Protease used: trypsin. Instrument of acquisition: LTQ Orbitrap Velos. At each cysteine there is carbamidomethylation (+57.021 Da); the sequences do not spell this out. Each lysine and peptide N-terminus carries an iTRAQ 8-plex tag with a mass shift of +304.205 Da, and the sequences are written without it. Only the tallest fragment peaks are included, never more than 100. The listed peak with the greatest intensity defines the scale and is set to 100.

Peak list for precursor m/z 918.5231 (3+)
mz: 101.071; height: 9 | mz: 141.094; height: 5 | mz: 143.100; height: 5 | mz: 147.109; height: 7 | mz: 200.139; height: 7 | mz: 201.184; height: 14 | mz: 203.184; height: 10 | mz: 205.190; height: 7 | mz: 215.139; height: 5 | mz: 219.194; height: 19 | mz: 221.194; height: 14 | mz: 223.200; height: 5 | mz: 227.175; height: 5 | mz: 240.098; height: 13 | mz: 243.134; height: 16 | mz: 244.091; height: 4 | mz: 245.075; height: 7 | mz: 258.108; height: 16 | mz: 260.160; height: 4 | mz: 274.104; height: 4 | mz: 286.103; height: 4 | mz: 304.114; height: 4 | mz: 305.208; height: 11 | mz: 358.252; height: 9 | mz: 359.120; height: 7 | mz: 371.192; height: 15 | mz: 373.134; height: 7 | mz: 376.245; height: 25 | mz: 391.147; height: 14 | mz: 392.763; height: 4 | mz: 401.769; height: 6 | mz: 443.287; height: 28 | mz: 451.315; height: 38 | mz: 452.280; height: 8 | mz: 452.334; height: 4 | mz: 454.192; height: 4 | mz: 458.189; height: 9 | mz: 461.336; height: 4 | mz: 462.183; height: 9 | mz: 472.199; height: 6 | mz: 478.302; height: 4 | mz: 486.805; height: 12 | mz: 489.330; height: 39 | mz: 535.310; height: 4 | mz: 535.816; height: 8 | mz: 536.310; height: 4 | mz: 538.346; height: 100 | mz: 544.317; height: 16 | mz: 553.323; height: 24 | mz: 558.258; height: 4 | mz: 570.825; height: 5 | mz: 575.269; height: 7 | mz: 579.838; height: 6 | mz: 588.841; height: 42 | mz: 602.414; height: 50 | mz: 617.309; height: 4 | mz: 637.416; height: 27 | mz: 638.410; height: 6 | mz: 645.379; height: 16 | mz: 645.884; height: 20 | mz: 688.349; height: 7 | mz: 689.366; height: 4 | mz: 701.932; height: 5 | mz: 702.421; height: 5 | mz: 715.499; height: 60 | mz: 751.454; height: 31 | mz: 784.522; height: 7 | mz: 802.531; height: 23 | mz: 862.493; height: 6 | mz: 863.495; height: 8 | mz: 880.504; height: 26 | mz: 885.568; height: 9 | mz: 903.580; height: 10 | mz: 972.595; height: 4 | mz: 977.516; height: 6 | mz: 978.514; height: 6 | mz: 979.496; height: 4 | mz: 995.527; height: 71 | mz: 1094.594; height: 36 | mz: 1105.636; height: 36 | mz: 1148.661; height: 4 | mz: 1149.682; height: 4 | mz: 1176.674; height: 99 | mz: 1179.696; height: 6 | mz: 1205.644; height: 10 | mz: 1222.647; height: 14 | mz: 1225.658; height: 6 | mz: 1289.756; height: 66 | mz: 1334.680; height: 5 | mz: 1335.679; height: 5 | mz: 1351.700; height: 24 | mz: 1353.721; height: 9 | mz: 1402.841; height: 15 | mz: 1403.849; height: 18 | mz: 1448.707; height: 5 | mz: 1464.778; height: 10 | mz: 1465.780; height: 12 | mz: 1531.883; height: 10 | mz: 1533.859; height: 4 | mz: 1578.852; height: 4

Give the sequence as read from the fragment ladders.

Precursor: m/z 918.5231; charge: 3+; neutral mass: 2752.547 Da.

y series read C-terminus first; origin at water plus a proton (19.018):
y1 451.315: +432.297 = K(+304.21)
y2 538.346: +87.031 = S
y3 637.416: +99.070 = V
y4 751.454: +114.038 = N
y5 880.504: +129.050 = E
y6 995.527: +115.023 = D
y7 1094.594: +99.067 = V
y8 1222.647: +128.053 = Q
y9 1351.700: +129.053 = E
y10 1464.778: +113.078 = L/I
Delta mass, final y ion to intact peptide (MH+): 1288.78 = an unresolved gap

b ladder as read from the N-terminus, with a proton (1.007) as the base:
b1 376.245: +375.238 = A with the terminal +304.21
b2 489.330: +113.085 = L/I
b3 602.414: +113.084 = L/I
b4 715.499: +113.085 = L/I
b5 802.531: +87.032 = S
b6 903.580: +101.049 = T
b8 1105.636: +202.056 = perhaps D + S (order unknown)
b9 1176.674: +71.038 = A
b10 1289.756: +113.082 = L/I
b11 1402.841: +113.085 = L/I
b12 1531.883: +129.042 = E

Sequence with mass gaps: ALLLST[202.056 Da]ALLEQVDENVSK. L = Leu or Ile.

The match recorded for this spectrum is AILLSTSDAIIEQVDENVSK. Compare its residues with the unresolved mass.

The gap of 202.056 is SD, calculated 202.059.
Its calculated mass is 2752.532 Da, and the precursor gives 2752.547.

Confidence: confident
Assignments:
m/z 101.071: imm. Q
m/z 215.139: IE-CO internal
m/z 227.175: IL internal
m/z 240.098: EQ-H2O internal
m/z 243.134: IE internal
m/z 244.091: EN internal
m/z 245.075: DE internal
m/z 258.108: EQ internal
m/z 274.104: SDA internal
m/z 286.103: TSD-H2O internal
m/z 304.114: TSD internal
m/z 359.120: DEN internal
m/z 371.192: IEQ internal
m/z 376.245: b1
m/z 391.147: STSD internal
m/z 451.315: y1
m/z 458.189: VDEN internal
m/z 461.336: a2
m/z 472.199: EQVD internal
m/z 489.330: b2
m/z 538.346: y2
m/z 602.414: b3
m/z 637.416: y3
m/z 715.499: b4
m/z 751.454: y4
m/z 784.522: b5-H2O
m/z 802.531: b5
m/z 862.493: y5-H2O
m/z 880.504: y5
m/z 885.568: b6-H2O
m/z 903.580: b6
m/z 972.595: b7-H2O
m/z 977.516: y6-H2O
m/z 978.514: y6-H2O isotope
m/z 995.527: y6
m/z 1094.594: y7
m/z 1105.636: b8
m/z 1176.674: b9
m/z 1222.647: y8
m/z 1289.756: b10
m/z 1334.680: y9-NH3
m/z 1335.679: y9-NH3 isotope
m/z 1351.700: y9
m/z 1402.841: b11
m/z 1403.849: b11 isotope
m/z 1464.778: y10
m/z 1465.780: y10 isotope
m/z 1531.883: b12